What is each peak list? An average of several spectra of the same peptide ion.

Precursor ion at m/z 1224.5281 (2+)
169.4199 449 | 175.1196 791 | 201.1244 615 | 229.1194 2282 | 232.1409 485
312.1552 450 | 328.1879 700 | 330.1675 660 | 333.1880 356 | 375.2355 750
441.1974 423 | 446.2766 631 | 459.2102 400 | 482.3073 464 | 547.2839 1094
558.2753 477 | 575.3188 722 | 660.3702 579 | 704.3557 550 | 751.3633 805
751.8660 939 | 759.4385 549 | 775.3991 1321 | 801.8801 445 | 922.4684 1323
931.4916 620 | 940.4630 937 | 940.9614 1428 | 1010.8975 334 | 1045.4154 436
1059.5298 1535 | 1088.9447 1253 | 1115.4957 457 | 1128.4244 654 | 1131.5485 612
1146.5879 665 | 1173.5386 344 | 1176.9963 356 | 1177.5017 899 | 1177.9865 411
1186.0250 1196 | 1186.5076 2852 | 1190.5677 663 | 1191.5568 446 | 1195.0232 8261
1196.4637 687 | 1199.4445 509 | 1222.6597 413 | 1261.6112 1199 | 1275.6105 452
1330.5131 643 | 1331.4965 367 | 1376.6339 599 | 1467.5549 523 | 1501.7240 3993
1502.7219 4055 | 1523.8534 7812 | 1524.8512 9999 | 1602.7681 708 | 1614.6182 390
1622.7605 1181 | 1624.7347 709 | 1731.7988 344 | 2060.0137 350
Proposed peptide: VLSCGNGGSHC[+57.0215]DAMHFAEELTGR
Posterior probability: 99%
Other candidates: none
Calculated mass: 2447.0416 Da
Matched intensity: 14%
Source protein: Phosphoheptose isomerase (gmhA, P63224)
Protein's organism: Escherichia coli
Fragment matches:
175.1196	y1
232.1409	y2
333.1880	y3
446.2766	y4
575.3188	y5
704.3557	y6
775.3991	y7
922.4684	y8
1059.5298	y9
1173.5386	y10-NH3
1190.5677	y10
1191.5568	y10 M+1
1261.6112	y11
1376.6339	y12

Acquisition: Source organism: Escherichia coli. Spectra were acquired by HCD fragmentation.